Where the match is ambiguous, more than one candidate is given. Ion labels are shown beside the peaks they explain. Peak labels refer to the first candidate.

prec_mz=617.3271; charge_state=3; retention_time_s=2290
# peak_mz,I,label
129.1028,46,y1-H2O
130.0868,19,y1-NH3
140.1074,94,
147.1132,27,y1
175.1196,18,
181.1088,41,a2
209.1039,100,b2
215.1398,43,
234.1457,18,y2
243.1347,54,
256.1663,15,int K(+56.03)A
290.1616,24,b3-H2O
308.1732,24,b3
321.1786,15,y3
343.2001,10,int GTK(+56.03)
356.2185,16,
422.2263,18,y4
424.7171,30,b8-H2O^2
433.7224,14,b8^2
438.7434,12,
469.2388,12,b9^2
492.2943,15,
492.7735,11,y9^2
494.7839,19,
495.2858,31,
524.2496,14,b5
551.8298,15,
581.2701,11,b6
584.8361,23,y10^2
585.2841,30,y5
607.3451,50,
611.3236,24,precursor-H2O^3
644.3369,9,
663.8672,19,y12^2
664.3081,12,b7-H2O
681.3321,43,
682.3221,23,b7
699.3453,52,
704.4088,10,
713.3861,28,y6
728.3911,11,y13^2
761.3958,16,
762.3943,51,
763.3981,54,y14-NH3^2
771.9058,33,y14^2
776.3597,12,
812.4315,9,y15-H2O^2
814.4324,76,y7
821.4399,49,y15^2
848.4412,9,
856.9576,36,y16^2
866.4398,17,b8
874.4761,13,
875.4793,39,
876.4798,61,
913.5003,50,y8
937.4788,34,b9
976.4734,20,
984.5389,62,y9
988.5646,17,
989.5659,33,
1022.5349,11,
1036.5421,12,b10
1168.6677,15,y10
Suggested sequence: HAVSEGTK(+56.03)AVTKYTSSK [90%]
Modifications: propionylation on K8 | Elemental formula: C80H132N22O28 | Calculated mass: 1848.9581 Da | Cleavages seen: 16 of 16

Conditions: Sampled organism(s): Homo sapiens. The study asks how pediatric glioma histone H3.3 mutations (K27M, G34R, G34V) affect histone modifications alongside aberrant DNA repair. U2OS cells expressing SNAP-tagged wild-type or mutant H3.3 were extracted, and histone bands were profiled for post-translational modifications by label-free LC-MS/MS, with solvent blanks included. Enzyme used for proteolysis: trypsin. Instrument used: Q Exactive HF. Fragmentation used: HCD.